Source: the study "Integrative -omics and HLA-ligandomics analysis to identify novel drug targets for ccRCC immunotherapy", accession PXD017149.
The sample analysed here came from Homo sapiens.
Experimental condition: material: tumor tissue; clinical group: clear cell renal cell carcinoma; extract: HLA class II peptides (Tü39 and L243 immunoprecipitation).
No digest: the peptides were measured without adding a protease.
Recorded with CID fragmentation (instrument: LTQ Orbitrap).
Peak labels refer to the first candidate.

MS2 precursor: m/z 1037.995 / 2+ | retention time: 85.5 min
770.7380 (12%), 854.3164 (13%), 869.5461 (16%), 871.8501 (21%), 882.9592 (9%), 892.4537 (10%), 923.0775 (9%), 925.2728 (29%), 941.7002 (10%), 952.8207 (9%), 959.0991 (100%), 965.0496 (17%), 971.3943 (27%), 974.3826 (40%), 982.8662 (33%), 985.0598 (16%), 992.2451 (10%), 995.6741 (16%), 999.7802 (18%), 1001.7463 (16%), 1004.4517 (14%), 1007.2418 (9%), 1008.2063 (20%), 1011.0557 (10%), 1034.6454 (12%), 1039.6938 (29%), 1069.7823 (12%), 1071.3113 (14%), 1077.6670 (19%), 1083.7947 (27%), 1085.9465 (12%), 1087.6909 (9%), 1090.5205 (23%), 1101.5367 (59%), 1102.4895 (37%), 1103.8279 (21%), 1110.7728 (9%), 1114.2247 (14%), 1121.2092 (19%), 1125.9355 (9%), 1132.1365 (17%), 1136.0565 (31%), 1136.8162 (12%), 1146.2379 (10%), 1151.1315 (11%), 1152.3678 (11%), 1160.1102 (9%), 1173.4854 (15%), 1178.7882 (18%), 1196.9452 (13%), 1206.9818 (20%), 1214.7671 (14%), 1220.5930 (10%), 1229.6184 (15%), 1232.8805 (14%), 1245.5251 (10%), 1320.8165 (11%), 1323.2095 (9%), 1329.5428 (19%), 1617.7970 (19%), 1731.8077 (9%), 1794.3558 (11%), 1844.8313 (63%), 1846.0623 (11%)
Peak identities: 1004.4517: y10, 1101.5367: y11, 1617.7970: b15, 1731.8077: b16, 1844.8313: b17
Candidate peptides:
  DEPQYLDLPSTATSVNIPD (confidence 0.65)
  SSSSYRRMFGGPGTASRPSS (confidence 0.10)
  other (confidence 0.25)
More than one sequence is compatible with the scan.